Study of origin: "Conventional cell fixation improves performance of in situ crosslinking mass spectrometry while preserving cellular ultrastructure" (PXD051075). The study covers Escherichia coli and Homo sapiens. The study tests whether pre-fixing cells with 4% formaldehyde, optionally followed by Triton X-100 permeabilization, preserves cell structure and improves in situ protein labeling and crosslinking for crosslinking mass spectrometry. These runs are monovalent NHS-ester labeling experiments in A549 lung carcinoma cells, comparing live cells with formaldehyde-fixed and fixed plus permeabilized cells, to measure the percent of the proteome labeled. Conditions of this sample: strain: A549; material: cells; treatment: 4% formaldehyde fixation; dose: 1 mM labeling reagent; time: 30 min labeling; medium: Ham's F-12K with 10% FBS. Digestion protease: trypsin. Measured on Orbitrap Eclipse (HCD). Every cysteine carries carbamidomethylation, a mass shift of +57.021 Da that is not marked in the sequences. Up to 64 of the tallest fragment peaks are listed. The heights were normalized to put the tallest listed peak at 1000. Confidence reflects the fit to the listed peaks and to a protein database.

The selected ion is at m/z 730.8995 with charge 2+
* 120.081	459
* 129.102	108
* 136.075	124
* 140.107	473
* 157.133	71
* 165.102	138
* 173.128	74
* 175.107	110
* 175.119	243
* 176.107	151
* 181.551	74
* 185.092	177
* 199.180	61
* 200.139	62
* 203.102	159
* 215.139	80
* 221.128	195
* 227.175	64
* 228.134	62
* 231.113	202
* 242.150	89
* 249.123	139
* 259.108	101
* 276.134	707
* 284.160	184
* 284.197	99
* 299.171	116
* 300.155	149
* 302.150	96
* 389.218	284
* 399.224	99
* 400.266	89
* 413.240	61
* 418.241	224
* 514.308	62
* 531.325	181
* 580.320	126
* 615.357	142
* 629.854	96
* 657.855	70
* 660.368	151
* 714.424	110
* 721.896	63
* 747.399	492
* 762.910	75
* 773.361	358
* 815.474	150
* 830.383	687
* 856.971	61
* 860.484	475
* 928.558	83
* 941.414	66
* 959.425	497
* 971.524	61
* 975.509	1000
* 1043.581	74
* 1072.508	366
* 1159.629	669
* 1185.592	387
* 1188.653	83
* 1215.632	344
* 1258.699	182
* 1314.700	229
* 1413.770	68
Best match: TTVK[Propionyl]DLSELGSVR
ID confidence: highly likely
Modified residues: propionylation on K4
Error: -2.6 ppm
Explained intensity: 37%
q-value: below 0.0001
Species: Homo sapiens
Observed mass: 1459.784 Da
Interpreted peaks: a2 at 175.107 | y1 at 175.119 | b2-H2O at 185.092 | b2 at 203.102 | b3-H2O at 284.160 | int(ELG) at 300.155 | int(VK[Propionyl]D) at 399.224 | int(K[Propionyl]DL) at 413.240 | y4 at 418.241 | y5 at 531.325 | y10^2 at 580.320 | y11^2 at 629.854 | y6 at 660.368 | precursor-H2O^2 at 721.896 | y7 at 747.399 | y8 at 860.484 | y9 at 975.509 | y10 at 1159.629 | y11 at 1258.699